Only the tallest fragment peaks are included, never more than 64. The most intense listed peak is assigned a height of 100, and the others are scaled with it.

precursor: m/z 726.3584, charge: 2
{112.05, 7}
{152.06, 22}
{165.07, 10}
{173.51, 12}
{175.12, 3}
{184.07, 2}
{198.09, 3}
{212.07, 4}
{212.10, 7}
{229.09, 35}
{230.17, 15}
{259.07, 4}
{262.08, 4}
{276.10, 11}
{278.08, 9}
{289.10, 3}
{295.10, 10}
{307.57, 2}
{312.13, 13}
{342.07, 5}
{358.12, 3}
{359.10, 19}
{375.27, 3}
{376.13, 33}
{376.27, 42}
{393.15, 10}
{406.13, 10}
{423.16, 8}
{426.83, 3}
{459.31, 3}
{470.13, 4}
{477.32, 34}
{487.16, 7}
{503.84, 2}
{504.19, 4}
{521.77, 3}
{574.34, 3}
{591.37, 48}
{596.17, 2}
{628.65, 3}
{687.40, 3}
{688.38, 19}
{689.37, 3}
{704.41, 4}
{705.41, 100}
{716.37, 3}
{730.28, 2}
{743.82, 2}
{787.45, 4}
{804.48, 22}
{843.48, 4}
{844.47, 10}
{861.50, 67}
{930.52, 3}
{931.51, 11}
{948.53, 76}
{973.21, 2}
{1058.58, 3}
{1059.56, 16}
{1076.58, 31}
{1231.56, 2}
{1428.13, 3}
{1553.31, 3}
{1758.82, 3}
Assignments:
376.27,y(1)
477.32,y(2)
591.37,y(3)
705.41,y(4)
804.48,y(5)
861.50,y(6)
948.53,y(7)
1076.58,y(8)
229.09,b(2)
376.13,b(3)
504.19,b(4)
459.31,y(2)-18
574.34,y(3)-17
687.40,y(4)-18
688.38,y(4)-17
787.45,y(5)-17
843.48,y(6)-18
844.47,y(6)-17
930.52,y(7)-18
931.51,y(7)-17
1058.58,y(8)-18
1059.56,y(8)-17
212.07,b(2)-17
312.13,b(3)-64
358.12,b(3)-18
359.10,b(3)-17
487.16,b(4)-17
730.28,b(7)-17
262.08,internal NM(+15.99)
276.10,internal M(+15.99)Q
230.17,intact tag
Likeliest peptide: NNM(+15.99)QSGVNNTK(+229.16) (0.99)
PTMs: oxidation on M3 and a TMT 6/10/11-plex tag on K11; Molecular formula: C54[13C]4H99N18[15N]O22S; Precursor error: -1.0 ppm; Matched intensity: 79%; Backbone bonds with an ion: 9 of 10; Source protein: NADH dehydrogenase [ubiquinone] iron-sulfur protein 4, mitochondrial (NDUFS4, O43181); Position in protein: 85-95; Species: Homo sapiens

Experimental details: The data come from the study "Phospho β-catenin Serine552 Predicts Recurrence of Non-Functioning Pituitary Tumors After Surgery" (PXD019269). Sample species: Homo sapiens. Sample details: material: pituitary tumour tissue; clinical group: non-functioning pituitary tumour; extract: TiO2 phosphopeptide enrichment; tmt channels: non-invasive/non-recurrent (126), invasive (127, 129), recurrent (130); fraction: bRPLC fraction 3. Proteins were digested with trypsin. Peptides were fragmented with HCD and the spectra were recorded on LTQ Orbitrap.